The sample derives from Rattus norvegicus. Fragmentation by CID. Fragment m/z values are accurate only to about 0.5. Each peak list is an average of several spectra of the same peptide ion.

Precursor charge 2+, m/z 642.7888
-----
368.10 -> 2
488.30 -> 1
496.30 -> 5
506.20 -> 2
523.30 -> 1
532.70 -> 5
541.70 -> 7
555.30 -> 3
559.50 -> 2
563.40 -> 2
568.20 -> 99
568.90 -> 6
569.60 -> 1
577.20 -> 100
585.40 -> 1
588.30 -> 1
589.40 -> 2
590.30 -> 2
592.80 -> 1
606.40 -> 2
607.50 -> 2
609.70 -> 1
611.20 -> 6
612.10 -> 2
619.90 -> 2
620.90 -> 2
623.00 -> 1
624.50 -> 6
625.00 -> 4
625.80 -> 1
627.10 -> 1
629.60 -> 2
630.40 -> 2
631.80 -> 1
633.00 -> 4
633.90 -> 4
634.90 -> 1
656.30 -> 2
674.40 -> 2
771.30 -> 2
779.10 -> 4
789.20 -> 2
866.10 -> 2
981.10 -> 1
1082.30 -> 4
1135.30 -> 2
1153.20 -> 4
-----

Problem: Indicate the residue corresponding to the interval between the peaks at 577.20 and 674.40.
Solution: Here the gap is 97.20, a match for proline (P) with its residue mass of 97.05.

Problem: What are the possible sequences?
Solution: {"Q(-17.03)GAQQDPASDTAL": "99%"}

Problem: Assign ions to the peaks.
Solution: 577.20 is y6, 674.40 is y7, 496.30 is b5, 611.20 is b6, 779.10 is b8, 1082.30 is b11, 1153.20 is b12, 771.30 is y8-H2O, 1135.30 is b12-H2O, 633.90 is prec-H2O^2+, 612.10 is b6 isotope